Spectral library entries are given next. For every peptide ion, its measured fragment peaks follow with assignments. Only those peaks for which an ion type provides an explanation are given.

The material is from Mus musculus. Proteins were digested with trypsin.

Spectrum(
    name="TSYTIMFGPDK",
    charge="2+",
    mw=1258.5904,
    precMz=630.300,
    peak_list={341.1790: (11, "y3-H2O+"), 416.2107: (100, "y4+"), 425.2043: (10, "a4+"), 453.1917: (8, "b4+"), 563.2883: (52, "y5+"), 694.3228: (90, "y6+"), 807.4017: (65, "y7+"), 908.4600: (57, "y8+"), 1053.5104: (10, "y9-H2O+"), 1071.5188: (20, "y9+"), 1140.5299: (11, "y10-H2O+")}
)
Match confidence: 99%

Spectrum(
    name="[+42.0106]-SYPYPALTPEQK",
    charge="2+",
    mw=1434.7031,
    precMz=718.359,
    peak_list={390.1697: (5, "b3+"), 501.2705: (22, "y4+"), 523.7766: (10, "y9++"), 602.3058: (13, "y5+"), 643.3461: (14, "internal-PYPALT"), 653.8375: (5, "y11++"), 786.4392: (11, "y7+"), 866.4551: (6, "y8-NH3+"), 883.4836: (100, "y8+"), 1046.5549: (20, "y9+"), 1143.6185: (10, "y10+")}
)
Match confidence: 99%